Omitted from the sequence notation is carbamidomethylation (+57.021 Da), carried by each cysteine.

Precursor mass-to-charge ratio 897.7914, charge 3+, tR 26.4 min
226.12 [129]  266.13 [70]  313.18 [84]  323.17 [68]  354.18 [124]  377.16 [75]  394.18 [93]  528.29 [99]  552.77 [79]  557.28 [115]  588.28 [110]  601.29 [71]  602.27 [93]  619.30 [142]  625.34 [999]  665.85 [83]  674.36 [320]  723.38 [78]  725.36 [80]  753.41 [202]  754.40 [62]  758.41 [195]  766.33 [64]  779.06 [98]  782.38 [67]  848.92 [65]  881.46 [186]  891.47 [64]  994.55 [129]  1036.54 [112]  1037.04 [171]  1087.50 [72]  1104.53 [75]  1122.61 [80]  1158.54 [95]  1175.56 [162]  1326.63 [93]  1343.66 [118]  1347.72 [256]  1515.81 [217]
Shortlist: {"QHQPQPPQYAPAPQQLQQPPQQR picked at isotope +1": "highly likely"}
Modified residues: none; Molecular formula: C118H180N38O35; Intensity explained: 92%; Neutral mass: 2690.352 Da (M+1 peak); Stretches of unproven order: Q1-H2, P4-Q5, P6-Y9, P11-A12, P13-Q14, P20-R23
Peak assignments: {"y(5)": 625.34, "y(11)^2+": 674.36, "y(11)": 1347.72, "y(13)": 1515.81, "y(6)": 753.41, "y(13)^2+": 758.41, "y(7)": 881.46, "y(18)^2+ M+1": 1037.04, "b(10)": 1175.56, "b(5)": 619.30, "y(8)": 994.55, "int QP": 226.12, "int QPQ": 354.18, "b(12)": 1343.66, "int PPQYA": 557.28, "y(18)^2+": 1036.54, "b(10)^2+": 588.28, "y(4)": 528.29, "b(10)-NH3": 1158.54, "b(5)-NH3": 602.27, "b(3)": 394.18, "b(12)-NH3": 1326.63, "y(5)^2+": 313.18, "y(11)-NH3^2+": 665.85, "y(9)": 1122.61, "b(9)^2+": 552.77, "int PQQLQQ": 723.38, "b(3)-NH3": 377.16, "b(9)": 1104.53, "b(9)-NH3": 1087.50, "b(5)-H2O": 601.29, "b(2)": 266.13, "int PQP": 323.17, "b(15)^2+": 848.92}

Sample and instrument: Taxon: Homo sapiens. Fragmentation = HCD.